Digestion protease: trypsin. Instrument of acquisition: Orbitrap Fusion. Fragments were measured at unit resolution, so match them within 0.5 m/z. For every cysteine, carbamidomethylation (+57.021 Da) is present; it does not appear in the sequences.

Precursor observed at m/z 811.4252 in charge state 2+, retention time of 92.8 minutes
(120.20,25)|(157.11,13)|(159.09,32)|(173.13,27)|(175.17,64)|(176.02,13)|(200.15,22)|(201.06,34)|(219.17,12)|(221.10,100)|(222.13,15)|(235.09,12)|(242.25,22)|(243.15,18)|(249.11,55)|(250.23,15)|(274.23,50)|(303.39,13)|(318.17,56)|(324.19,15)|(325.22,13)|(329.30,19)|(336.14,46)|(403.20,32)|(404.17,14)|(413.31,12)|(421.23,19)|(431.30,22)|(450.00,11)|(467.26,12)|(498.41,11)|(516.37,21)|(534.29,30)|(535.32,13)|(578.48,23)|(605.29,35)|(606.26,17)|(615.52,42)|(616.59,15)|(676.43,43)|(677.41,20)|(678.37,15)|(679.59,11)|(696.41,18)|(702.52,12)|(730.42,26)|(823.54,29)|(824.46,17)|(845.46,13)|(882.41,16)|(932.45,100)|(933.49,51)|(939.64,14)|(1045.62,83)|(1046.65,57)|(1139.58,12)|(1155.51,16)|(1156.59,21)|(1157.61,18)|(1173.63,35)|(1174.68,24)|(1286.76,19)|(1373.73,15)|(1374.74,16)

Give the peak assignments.
175.17 y(1)
274.23 y(2)
403.20 y(3)
516.37 y(4)
615.52 y(5)
730.42 y(6)
845.46 y(7)
932.45 y(8)
1045.62 y(9)
1173.63 y(10)
1286.76 y(11)
1373.73 y(12)
249.11 b(2)
336.14 b(3)
157.11 y(1)-H2O
498.41 y(4)-H2O
1156.59 y(10)-NH3
578.48 y(10)-H2O++
318.17 b(3)-H2O
431.30 b(4)-H2O
221.10 a(2)
421.23 a(4)
120.20 Imm-F
616.59 y(5) isotope
933.49 y(8) isotope
1046.65 y(9) isotope
1157.61 y(10)-NH3 isotope
1174.68 y(10) isotope
1374.74 y(12) isotope

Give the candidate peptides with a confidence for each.
TFSLQLSDDVIEVR
Reliability: firm, 99%
Could also be: -

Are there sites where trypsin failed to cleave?
None present.

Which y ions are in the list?
y1, y2, y3, y4, y5, y6, y7, y8, y9, y10, y11 and y12.

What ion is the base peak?
At m/z 221.10 the ion is a(2), which denotes the first 2 residues (TF), charge 1+, minus CO.

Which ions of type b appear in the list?
b2 and b3.